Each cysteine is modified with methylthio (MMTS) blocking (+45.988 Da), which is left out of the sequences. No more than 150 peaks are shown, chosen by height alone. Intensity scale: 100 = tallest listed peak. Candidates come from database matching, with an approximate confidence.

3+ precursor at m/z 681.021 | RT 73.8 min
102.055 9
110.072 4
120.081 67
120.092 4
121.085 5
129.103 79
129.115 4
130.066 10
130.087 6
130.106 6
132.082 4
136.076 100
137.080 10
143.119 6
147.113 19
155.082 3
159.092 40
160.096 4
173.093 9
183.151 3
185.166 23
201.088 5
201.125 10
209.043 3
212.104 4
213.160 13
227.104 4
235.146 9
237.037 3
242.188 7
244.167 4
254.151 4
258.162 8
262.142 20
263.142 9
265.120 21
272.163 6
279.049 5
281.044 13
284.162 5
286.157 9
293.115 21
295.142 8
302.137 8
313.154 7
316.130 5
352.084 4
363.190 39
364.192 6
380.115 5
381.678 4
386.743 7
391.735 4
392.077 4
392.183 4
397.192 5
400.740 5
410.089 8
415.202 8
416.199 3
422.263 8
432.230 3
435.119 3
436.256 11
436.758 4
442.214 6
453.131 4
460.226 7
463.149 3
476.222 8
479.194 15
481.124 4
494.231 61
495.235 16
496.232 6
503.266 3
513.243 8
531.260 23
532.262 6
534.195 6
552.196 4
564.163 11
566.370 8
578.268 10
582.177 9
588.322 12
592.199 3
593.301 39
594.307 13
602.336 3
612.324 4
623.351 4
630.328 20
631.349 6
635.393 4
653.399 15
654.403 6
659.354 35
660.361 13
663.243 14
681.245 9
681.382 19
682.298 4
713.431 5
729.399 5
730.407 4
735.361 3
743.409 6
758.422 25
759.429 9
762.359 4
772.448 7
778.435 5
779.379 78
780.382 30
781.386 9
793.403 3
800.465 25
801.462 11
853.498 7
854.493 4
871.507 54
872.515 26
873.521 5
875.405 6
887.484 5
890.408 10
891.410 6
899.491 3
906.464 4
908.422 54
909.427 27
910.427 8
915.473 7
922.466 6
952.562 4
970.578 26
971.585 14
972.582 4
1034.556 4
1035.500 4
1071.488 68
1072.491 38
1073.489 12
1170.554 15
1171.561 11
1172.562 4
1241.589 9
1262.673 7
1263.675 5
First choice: VLKPGGTFAVYEWVMTDK [99%]
Modifications: none
Chemical formula: C96H145N21O26S
Intensity explained: 73%
Cleavages seen: 12 of 17
Protein's organism: Saccharomyces cerevisiae
Neutral mass: 2040.041 Da
Peak assignments: immonium E 102.055 | immonium F 120.081 | immonium F isotope 121.085 | y1-H2O+ 129.103 | y1-NH3+ 130.087 | immonium Y 136.076 | immonium Y isotope 137.080 | y1+ 147.113 | PG internal 155.082 | immonium W 159.092 | immonium W isotope 160.096 | y3-H2O++ 173.093 | a2+ 185.166 | PGG internal 212.104 | b2+ 213.160 | VY-CO internal 235.146 | LK internal 242.188 | WV-CO internal 258.162 | y2+ 262.142 | VY internal 263.142 | YE-CO internal 265.120 | WV internal 286.157 | YE internal 293.115 | PGGT internal 313.154 | EW internal 316.130 | y3+ 363.190 | y3+ isotope 364.192 | y6-NH3++ 381.678 | b8-H2O++ 391.735 | VYE internal 392.183 | EWV-H2O internal 397.192 | b8++ 400.740 | EWV internal 415.202 | b9++ 436.256 | b9++ isotope 436.758 | y4-H2O+ 476.222 | YEW internal 479.194 | y4+ 494.231 | y4+ isotope 495.235 | PGGTFA internal 531.260 | PGGTFA internal isotope 532.262 | y5+ 593.301 | y5+ isotope 594.307 | b7-H2O+ 635.393 | b7+ 653.399 | b7+ isotope 654.403 | y6-NH3+ 762.359 | y6+ 779.379 | y6+ isotope 780.382 | y6+ 2nd isotope 781.386 | b8+ 800.465 | b8+ isotope 801.462 | b9-H2O+ 853.498 | b9+ 871.507 | b9+ isotope 872.515 | b9+ 2nd isotope 873.521 | y7-H2O+ 890.408 | y7-H2O+ isotope 891.410 | y7+ 908.422 | y7+ isotope 909.427 | y7+ 2nd isotope 910.427 | b10-H2O+ 952.562 | b10+ 970.578 | b10+ isotope 971.585 | b10+ 2nd isotope 972.582 | y8+ 1071.488 | y8+ isotope 1072.491 | y8+ 2nd isotope 1073.489 | y9+ 1170.554 | y9+ isotope 1171.561 | y9+ 2nd isotope 1172.562 | y10+ 1241.589 | b12+ 1262.673 | b12+ isotope 1263.675

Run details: The sample originates from Saccharomyces cerevisiae. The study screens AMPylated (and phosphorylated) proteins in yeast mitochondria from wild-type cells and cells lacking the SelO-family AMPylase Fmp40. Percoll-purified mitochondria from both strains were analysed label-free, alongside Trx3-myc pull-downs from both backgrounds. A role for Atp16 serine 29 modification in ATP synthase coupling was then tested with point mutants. Conditions of this sample: material: mitochondria; method: Orbitrap Exploris 480, DDA positive mode. Digested with trypsin.